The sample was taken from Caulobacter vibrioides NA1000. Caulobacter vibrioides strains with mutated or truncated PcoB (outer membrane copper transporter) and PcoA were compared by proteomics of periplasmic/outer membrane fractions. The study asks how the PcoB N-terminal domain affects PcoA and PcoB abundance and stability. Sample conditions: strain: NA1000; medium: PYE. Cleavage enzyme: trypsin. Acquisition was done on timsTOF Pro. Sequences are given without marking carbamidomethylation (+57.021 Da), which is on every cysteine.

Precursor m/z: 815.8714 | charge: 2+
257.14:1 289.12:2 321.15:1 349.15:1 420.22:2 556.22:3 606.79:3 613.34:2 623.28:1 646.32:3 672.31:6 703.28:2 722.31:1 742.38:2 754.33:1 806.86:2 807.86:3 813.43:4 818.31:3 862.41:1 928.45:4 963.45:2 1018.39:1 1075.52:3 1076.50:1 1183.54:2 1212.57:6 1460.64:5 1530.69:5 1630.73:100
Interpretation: TADMHFDAETVTHR
Confidence in the match: almost certain
Modifications: none
Formula: C68H103N21O24S
Monoisotopic mass: 1629.7206 Da
Precursor mass error: +4.7 ppm
Explained intensity: 81%
Cleavages seen: 7 of 13
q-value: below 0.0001
Order not shown by the fragments: T1-D3, T10-R14
Annotation:
257.14 1 none
289.12 2 none
321.15 1 none
349.15 1 none
420.22 2 none
556.22 3 b5
606.79 3 y10 2+
613.34 2 y5
623.28 1 none
646.32 3 none
672.31 6 y11 2+
703.28 2 b6
722.31 1 none
742.38 2 y6
754.33 1 none
806.86 2 parent-H2O 2+
807.86 3 none
813.43 4 y7
818.31 3 b7
862.41 1 none
928.45 4 y8
963.45 2 none
1018.39 1 b9
1075.52 3 y9
1076.50 1 none
1183.54 2 none
1212.57 6 y10
1460.64 5 none
1530.69 5 none
1630.73 100 parent